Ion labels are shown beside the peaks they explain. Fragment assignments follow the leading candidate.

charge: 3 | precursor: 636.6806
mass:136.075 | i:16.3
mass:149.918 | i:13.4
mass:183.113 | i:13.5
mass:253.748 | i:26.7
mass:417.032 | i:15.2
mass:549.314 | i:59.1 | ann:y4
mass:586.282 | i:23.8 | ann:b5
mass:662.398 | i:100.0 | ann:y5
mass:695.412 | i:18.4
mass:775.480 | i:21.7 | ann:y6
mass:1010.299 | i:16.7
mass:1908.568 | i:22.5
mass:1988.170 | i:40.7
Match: KDDLNIFADTIINIFR (prob. 0.90)
Molecular formula: C87H138N22O26; Error: +2.5 ppm; Bond coverage: 4 of 15; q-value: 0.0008; Protein match: Tubulin-specific chaperone D (NEMVEDRAFT_v1g123924, A7SMP4); Location: 948-963; Organism: Nematostella vectensis; Neutral mass: 1907.020 Da

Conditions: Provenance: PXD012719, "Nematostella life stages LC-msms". This one is from Nematostella vectensis. Proteolytic enzyme: trypsin. Note that the instrument was Q Exactive. Multiply charged fragments may be listed at their singly charged m/z, since the data were charge-deconvoluted.